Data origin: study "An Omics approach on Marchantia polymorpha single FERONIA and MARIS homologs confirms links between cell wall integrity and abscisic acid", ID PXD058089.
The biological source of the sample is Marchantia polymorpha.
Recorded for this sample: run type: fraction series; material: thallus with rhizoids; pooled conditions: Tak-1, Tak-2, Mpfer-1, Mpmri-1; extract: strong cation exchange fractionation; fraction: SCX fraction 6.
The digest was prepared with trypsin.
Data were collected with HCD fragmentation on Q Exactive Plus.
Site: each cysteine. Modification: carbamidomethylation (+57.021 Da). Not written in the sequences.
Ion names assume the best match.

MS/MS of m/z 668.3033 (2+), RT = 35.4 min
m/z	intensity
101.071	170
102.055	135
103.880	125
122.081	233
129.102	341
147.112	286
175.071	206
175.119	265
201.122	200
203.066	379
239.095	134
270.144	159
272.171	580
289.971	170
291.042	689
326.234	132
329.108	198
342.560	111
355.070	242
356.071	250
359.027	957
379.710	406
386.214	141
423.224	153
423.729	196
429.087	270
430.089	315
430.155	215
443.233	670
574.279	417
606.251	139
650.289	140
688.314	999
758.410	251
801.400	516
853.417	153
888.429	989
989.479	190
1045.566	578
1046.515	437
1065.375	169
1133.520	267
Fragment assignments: a2 at 175.071; y1 at 175.119; int SL at 201.122; b2 at 203.066; y2 at 272.171; b4-H2O at 329.108; y3 at 386.214; b5-H2O at 430.155; y4 at 443.233; y5 at 574.279; y6 at 688.314; y7 at 801.400; y8 at 888.429; y9 at 989.479; y10 at 1046.515; y11 at 1133.520
Candidate: SDSGTSLNMGNPR 99%
Molecular formula: C51H86N18O22S | Theoretical neutral mass: 1334.5885 Da | Cleavages seen: 11 of 12 | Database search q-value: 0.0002 | Protein's organism: Marchantia polymorpha | Observed mass: 1334.592 Da